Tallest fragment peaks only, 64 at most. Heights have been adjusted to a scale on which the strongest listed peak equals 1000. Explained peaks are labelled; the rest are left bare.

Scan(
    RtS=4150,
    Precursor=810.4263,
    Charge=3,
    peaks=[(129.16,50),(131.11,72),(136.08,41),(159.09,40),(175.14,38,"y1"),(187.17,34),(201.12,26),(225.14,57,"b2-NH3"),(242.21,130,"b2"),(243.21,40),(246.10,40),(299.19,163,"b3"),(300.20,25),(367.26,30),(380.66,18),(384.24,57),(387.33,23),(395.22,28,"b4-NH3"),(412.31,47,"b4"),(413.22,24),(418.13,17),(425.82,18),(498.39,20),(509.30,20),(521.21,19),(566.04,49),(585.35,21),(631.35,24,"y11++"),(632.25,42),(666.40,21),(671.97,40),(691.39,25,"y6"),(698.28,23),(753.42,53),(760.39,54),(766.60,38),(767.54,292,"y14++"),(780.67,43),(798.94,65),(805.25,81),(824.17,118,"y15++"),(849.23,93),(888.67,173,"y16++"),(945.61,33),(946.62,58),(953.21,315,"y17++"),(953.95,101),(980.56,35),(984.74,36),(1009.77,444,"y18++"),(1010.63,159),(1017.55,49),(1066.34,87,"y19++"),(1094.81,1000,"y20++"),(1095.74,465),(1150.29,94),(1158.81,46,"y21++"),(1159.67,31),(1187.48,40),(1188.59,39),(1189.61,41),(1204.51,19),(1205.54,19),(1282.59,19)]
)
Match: IQGLLEEIGNTRDDLATSQLSR, very strong
Modified residues: none; Intensity explained: 55%; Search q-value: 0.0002; Source protein: Centromere-associated protein E (Cenpe, Q6RT24); Organism: Mus musculus; Neutral mass: 2428.257 Da; Residues whose order the peaks leave open: G9-T11, R12-A16, T17-S21

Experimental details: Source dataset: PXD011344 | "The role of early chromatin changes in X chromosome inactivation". The biological source of the sample is Mus musculus. The study examines the order of chromatin and transcription changes during X chromosome loss of activity, induced by doxycycline-driven Xist expression in female mouse embryonic stem cells. To find HDAC3 interaction partners, anti-FLAG immunoprecipitations from endogenously 3xFLAG-tagged HDAC3 cells were compared with untagged parental cells by label-free mass spectrometry, in five replicates each. Recorded for this sample: strain: TX1072 female embryonic stem cell line or derived clone; material: embryonic stem cell nuclear extract; extract: anti-FLAG immunoprecipitation, on-bead digest. enzyme=trypsin. MS/MS on Orbitrap Fusion, fragmentation by HCD. Fragment m/z values are accurate only to about 0.5.